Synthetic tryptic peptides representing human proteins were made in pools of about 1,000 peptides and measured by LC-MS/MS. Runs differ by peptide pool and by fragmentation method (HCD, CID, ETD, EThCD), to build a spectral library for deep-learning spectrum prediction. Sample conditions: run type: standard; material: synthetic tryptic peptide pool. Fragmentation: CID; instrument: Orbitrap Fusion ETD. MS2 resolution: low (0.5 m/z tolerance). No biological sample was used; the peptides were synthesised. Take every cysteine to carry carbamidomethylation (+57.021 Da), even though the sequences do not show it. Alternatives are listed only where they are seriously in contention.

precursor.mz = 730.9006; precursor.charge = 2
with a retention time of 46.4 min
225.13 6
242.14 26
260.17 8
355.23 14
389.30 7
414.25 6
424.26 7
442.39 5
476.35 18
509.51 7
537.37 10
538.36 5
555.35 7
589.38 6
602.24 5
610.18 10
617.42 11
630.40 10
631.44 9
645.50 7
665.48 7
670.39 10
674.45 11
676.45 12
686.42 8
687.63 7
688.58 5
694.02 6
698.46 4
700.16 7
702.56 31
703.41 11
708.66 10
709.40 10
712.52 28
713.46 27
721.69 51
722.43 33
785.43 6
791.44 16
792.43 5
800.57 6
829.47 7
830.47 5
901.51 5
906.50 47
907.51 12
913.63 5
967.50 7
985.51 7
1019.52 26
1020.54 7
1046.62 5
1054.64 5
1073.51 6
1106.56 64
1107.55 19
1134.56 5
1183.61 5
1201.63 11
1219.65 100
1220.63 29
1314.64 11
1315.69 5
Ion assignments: {"1219.65": "y(11)", "1106.56": "y(10)", "721.69": "precursor-H2O++", "906.50": "y(8)", "1220.63": "y(11) isotope", "1019.52": "y(9)", "242.14": "b(2)", "1107.55": "y(10) isotope", "476.35": "y(4)", "791.44": "y(7)", "355.23": "b(3)", "676.45": "y(6)", "907.51": "y(8) isotope", "674.45": "y(12)++", "1201.63": "b(11)", "1314.64": "b(12)", "537.37": "b(5)-H2O", "670.39": "b(6)", "260.17": "y(2)", "389.30": "y(3)", "555.35": "b(5)", "985.51": "b(9)", "424.26": "b(4)-H2O", "967.50": "b(9)-H2O", "1020.54": "y(9) isotope", "225.13": "b(2)-NH3", "414.25": "a(4)", "589.38": "y(5)", "785.43": "b(7)", "1183.61": "b(11)-H2O", "442.39": "b(4)", "792.43": "y(7) isotope", "1315.69": "b(12) isotope", "1054.64": "b(10)-H2O"}
Proposed peptide: LQLSLDDSISEIK - almost certain, 99%
PTMs: none
Precursor mass error: +6.6 ppm
Share of listed intensity explained: 66%
Measured neutral mass: 1459.787 Da
Order taken from the database: none